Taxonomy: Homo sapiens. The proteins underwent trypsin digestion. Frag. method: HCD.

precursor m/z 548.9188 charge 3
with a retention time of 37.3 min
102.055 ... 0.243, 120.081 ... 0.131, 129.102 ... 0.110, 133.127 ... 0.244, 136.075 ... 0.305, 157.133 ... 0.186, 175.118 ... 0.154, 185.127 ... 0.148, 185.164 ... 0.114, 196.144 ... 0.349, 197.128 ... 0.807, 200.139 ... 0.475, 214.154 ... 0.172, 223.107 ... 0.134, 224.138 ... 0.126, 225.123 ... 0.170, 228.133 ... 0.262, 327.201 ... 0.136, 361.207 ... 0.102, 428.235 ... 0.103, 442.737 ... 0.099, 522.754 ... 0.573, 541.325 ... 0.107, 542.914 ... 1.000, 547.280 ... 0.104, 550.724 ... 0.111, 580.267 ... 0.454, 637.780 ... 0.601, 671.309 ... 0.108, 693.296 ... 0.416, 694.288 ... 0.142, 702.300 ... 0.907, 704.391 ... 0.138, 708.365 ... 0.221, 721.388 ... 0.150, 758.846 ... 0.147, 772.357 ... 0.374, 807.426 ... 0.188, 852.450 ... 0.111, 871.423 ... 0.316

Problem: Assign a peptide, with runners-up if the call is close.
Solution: QLEDDC(cam)YYINRR
Confidence: 0.99

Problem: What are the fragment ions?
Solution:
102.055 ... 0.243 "imm(E)", 120.081 ... 0.131 "none", 129.102 ... 0.110 "none", 133.127 ... 0.244 "none", 136.075 ... 0.305 "imm(Y)", 157.133 ... 0.186 "none", 175.118 ... 0.154 "y1", 185.127 ... 0.148 "none", 185.164 ... 0.114 "none", 196.144 ... 0.349 "none", 197.128 ... 0.807 "none", 200.139 ... 0.475 "IN-CO internal", 214.154 ... 0.172 "a2", 223.107 ... 0.134 "none", 224.138 ... 0.126 "b2-H2O", 225.123 ... 0.170 "b2-NH3", 228.133 ... 0.262 "IN internal", 327.201 ... 0.136 "none", 361.207 ... 0.102 "y5(2+)", 428.235 ... 0.103 "y3-NH3", 442.737 ... 0.099 "y6(2+)", 522.754 ... 0.573 "y7(2+)", 541.325 ... 0.107 "none", 542.914 ... 1.000 "precursor-H2O(3+)", 547.280 ... 0.104 "none", 550.724 ... 0.111 "none", 580.267 ... 0.454 "y8(2+)", 637.780 ... 0.601 "y9(2+)", 671.309 ... 0.108 "none", 693.296 ... 0.416 "y10-H2O(2+)", 694.288 ... 0.142 "none", 702.300 ... 0.907 "y10(2+)", 704.391 ... 0.138 "none", 708.365 ... 0.221 "none", 721.388 ... 0.150 "none", 758.846 ... 0.147 "y11(2+)", 772.357 ... 0.374 "none", 807.426 ... 0.188 "none", 852.450 ... 0.111 "none", 871.423 ... 0.316 "none"

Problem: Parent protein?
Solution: MSL complex subunit 3 (MSL3, Q8N5Y2), residues 183 to 194; number of other genes with the same peptide: 1.

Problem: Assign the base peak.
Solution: The identity of the m/z 542.914 peak is precursor-H2O(3+): the whole peptide after loss of water.

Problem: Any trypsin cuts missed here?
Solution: Yes, 1: after R11.

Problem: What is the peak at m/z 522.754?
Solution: m/z 522.754 = y7(2+); the last 7 residues (CYYINRR), charge 2+.